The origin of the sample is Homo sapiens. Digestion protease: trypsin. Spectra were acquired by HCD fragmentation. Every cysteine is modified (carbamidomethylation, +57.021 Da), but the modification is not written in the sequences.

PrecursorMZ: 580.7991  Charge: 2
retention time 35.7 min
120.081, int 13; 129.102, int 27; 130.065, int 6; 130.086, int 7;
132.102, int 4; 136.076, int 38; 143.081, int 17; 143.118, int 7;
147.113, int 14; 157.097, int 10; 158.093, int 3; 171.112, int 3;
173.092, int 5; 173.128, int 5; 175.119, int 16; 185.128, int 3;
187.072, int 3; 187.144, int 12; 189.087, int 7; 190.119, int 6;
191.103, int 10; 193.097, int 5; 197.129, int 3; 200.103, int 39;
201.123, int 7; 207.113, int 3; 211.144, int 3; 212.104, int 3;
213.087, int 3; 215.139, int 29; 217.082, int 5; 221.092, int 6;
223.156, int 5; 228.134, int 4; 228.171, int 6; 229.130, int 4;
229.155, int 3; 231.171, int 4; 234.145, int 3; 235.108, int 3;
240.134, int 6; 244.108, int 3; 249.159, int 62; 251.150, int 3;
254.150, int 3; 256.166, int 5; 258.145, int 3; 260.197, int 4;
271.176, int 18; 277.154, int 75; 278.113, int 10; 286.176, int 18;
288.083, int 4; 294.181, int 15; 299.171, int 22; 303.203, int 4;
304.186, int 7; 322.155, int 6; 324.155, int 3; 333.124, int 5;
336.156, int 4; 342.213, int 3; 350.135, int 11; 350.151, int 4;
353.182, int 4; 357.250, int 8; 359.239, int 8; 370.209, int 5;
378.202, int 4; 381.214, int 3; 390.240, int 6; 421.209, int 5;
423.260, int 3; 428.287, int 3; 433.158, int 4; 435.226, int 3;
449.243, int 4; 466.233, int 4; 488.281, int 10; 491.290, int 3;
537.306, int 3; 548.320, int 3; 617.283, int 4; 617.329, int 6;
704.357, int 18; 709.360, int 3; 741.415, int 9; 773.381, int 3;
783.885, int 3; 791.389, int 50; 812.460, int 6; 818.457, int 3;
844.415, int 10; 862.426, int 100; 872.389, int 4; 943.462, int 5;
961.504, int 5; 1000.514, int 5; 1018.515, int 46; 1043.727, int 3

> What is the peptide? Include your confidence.
[+43.0058]-VGVASSEELAR 99%

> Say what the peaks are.
143.081 b1+ | 158.093 y1-NH3+ | 175.119 y1+ | 200.103 b2+ | 228.134 int GVA | 229.130 y2-NH3+ | 240.134 int VAS-H2O | 258.145 int VAS | 271.176 a3+ | 299.171 b3+ | 342.213 y3-NH3+ | 359.239 y3+ | 370.209 b4+ | 433.158 int SSEE | 488.281 y4+ | 617.329 y5+ | 704.357 y6+ | 773.381 y7-H2O+ | 791.389 y7+ | 844.415 y8-H2O+ | 862.426 y8+ | 1000.514 y10-H2O+ | 1018.515 y10+

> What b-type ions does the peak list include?
b1, b2, b3 and b4.

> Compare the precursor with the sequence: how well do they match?
Since the calculated m/z is 580.7989, the error works out to +0.3 ppm.

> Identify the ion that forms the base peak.
m/z 862.426 corresponds to y8+, i.e. the last 8 residues (ASSEELAR), charge 1+.

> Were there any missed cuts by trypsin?
Zero missed sites.